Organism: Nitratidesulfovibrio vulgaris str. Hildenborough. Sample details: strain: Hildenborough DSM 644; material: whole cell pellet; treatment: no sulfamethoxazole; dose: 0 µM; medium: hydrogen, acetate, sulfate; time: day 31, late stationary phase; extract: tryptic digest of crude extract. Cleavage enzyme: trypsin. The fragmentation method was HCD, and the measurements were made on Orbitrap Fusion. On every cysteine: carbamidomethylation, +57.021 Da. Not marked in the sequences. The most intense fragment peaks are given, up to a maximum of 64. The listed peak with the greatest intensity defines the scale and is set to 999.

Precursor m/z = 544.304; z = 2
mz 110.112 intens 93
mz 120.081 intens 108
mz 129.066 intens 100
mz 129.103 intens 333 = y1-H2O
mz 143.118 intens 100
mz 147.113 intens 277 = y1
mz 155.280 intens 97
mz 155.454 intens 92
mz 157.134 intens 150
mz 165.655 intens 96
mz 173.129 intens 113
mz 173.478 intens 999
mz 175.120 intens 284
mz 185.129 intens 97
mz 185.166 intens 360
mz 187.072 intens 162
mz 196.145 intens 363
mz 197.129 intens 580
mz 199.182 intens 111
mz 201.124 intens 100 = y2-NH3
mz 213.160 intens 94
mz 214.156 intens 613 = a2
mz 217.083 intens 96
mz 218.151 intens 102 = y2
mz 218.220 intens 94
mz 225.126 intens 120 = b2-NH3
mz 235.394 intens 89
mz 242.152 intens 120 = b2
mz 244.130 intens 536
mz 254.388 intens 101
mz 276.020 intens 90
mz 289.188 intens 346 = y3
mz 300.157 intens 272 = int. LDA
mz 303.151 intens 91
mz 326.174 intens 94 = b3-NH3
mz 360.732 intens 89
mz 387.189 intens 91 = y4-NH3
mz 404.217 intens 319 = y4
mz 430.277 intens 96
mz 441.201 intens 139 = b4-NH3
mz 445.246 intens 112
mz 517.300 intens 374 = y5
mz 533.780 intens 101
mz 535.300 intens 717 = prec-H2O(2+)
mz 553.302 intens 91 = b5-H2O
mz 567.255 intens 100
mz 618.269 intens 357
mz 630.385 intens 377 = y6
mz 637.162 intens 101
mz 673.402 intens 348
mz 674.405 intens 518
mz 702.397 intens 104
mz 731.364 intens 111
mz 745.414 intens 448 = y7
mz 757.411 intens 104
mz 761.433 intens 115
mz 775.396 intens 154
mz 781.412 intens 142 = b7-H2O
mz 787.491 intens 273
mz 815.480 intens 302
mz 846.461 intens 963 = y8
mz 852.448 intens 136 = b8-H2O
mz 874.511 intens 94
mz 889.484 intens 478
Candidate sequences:
#1 QITDLLDAAK - very high
Modified residues: none
Chemical formula: C47H82N12O17
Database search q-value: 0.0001
Source protein: Alcohol dehydrogenase, iron-containing (DVU_2405, Q729E6)
Residues: 54-63
Protein's organism: Nitratidesulfovibrio vulgaris
Order not shown by the fragments: Q1-I2